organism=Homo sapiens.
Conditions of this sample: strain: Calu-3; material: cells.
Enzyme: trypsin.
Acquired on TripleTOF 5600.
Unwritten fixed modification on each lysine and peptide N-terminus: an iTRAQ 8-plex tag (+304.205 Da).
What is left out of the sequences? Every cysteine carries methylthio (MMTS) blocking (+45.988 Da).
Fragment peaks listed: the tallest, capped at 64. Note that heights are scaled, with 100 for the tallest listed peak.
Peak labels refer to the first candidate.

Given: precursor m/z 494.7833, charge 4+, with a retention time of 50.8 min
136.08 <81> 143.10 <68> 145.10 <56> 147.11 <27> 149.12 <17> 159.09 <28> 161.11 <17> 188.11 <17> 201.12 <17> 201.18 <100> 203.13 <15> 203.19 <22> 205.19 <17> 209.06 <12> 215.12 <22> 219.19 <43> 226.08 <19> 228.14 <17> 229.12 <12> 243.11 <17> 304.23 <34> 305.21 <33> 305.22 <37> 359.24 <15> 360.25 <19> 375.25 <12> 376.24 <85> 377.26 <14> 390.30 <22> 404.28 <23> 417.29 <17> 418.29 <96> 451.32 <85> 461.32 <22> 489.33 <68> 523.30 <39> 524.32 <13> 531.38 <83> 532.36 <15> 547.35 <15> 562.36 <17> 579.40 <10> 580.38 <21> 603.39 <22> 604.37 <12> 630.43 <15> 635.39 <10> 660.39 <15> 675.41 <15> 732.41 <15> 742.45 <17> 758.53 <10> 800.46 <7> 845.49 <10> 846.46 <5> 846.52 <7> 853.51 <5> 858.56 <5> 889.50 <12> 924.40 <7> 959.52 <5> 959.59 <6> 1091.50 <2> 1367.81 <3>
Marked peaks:
  451.32 y1
  742.45 y3
  889.50 y4
  376.24 b1
  489.33 b2
  603.39 b3
  732.41 b4
  845.49 b5
  562.36 y2-17
  136.08 Y immonium
Candidate sequences:
* ALNEINQFYQK (99%)
Modified residues: only the fixed ones | Molecular formula: C76[13C]14H142N22[15N]2O25 | Calculated monoisotopic mass: 1975.0988 Da | Error: +2.7 ppm | Explained intensity: 25% | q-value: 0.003 | Protein's organism: Bos taurus